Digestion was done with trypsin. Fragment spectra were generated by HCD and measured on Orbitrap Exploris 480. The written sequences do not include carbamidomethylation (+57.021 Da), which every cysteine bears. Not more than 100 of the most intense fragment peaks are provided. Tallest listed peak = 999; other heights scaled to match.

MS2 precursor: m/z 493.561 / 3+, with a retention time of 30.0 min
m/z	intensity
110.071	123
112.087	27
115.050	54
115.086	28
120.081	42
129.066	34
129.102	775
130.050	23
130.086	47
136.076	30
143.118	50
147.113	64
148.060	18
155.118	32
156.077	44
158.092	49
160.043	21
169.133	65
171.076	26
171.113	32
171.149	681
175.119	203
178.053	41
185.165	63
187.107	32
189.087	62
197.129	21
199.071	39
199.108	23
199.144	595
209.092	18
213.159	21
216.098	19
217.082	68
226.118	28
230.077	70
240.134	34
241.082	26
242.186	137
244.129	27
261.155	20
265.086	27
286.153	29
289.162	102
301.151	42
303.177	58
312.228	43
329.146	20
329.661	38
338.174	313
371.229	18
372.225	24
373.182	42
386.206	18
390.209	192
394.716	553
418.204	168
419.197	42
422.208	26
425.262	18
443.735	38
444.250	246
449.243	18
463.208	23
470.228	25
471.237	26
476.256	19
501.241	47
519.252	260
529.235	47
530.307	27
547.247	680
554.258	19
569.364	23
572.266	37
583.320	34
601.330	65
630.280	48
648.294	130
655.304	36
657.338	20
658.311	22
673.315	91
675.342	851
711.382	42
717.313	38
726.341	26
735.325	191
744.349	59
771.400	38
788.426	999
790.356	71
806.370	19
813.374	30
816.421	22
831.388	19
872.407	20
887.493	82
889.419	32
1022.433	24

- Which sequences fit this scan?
  GGDVKDTASEESQR - secure

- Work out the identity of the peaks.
  R-NH3 immonium 112.087
b2 115.050
y1-NH3 158.092
y1 175.119
b3 230.077
y2-NH3 286.153
a4 301.151
y2 303.177
b4 329.146
y3-NH3 373.182
y3 390.209
y4-H2O 501.241
y4 519.252
b6-H2O 554.258
b6 572.266
y5-H2O 630.280
y5 648.294
b7-H2O 655.304
b7 673.315
y6-H2O 717.313
b8-H2O 726.341
y6 735.325
b8 744.349
y7 806.370
b9-H2O 813.374
b9 831.388
y9 1022.433

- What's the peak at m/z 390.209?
  That's y3 at m/z 390.209, in other words the last 3 residues (SQR), charge 1+.

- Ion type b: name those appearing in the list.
  b2, b3, b4, b6, b7, b8 and b9.

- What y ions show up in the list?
  y1, y2, y3, y4, y5, y6, y7 and y9.

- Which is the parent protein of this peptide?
  (rape) hypothetical protein (DARMORV10_C04P69790.1, A0A816K7S8, Brassica napus), residues 262 to 275.